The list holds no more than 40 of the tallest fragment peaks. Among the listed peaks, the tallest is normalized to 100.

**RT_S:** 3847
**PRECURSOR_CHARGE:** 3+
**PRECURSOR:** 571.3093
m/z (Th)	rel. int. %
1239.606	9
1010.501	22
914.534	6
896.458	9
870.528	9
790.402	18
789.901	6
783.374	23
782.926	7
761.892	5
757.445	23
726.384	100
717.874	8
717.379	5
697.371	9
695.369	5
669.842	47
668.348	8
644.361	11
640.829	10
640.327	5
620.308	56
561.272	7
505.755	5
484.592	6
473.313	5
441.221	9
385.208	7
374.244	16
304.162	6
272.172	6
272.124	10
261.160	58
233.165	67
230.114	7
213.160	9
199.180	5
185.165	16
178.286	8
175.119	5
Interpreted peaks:
- 175.12: y1
- 185.17: LV-CO internal
- 213.16: LV internal
- 230.11: TQ internal
- 233.17: a2
- 261.16: b2
- 304.16: y2
- 374.24: b3
- 441.22: y3
- 473.31: b4
- 484.59: y12+++
- 505.76: y8++
- 561.27: y9-NH3++
- 620.31: y10++
- 668.35: y5
- 669.84: y11++
- 717.38: y12-H2O++
- 717.87: y12-NH3++
- 726.38: y12++
- 782.93: y13++
- 783.37: y6
- 896.46: y7
- 1010.50: y8
- 1239.61: y10
Possible peptides:
* FLLVTQNIDNLHER, 0.99
Modified residues: none | Chemical formula: C76H122N22O23 | Theoretical neutral mass: 1710.9053 Da | Precursor mass error: +0.4 ppm | Intensity explained: 78% | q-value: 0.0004 | Protein match: NAD-dependent protein deacylase (cobB, Q8X8E0) | Residues whose order the peaks leave open: T5-Q6, N10-L11

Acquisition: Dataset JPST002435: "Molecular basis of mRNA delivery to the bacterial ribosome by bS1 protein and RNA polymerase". Sample species: Escherichia coli. Protease: trypsin. Instrument = Orbitrap Fusion Lumos.